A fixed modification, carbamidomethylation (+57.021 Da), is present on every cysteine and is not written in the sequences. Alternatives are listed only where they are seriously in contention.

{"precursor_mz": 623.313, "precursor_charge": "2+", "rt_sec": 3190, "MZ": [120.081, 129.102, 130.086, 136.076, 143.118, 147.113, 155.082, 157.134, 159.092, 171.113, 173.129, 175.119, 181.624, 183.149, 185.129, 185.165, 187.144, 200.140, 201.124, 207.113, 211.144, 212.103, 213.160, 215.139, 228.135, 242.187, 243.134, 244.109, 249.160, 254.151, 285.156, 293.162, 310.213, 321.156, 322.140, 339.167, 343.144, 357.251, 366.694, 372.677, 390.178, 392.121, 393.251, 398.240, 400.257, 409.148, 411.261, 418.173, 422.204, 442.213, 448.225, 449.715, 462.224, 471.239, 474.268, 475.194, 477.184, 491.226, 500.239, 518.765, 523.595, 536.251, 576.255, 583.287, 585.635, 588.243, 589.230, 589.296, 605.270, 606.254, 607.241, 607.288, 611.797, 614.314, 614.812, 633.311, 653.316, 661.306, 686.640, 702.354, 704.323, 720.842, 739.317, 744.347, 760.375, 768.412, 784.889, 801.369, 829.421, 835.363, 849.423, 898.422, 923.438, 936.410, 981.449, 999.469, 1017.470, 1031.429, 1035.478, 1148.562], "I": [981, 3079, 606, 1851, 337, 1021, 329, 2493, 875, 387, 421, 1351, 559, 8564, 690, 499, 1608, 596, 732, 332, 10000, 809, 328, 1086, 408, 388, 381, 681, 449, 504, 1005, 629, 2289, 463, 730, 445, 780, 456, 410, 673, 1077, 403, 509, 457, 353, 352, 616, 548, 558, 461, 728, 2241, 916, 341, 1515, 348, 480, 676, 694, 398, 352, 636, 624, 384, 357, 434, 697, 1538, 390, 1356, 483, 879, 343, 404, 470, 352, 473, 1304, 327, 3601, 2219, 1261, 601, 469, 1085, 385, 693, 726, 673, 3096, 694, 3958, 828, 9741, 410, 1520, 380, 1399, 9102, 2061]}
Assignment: PLVTMDDAVER
P(correct): 99%
PTMs: none | Formula: C52H88N14O19S | Calculated monoisotopic mass: 1244.6071 Da | Explained intensity: 46% | Cleavages seen: 8 of 10 | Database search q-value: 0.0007 | Measured neutral mass: 1244.611 Da
Annotated peaks:
AV-CO internal	143.118
AV internal	171.113
VT-CO internal	173.129
y1	175.119
a2	183.149
LV-CO internal	185.165
VT internal	201.124
b2	211.144
LV internal	213.160
b3	310.213
b4-H2O	393.251
b4	411.261
y4	474.268
y5	589.296
y6	704.323
y7	835.363
y8	936.410
y9-H2O	1017.470
y9	1035.478
y10	1148.562

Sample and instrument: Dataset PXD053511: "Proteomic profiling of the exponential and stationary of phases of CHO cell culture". The sample was obtained from Cricetulus griseus. Protease: trypsin. Acquired on Orbitrap Eclipse with HCD.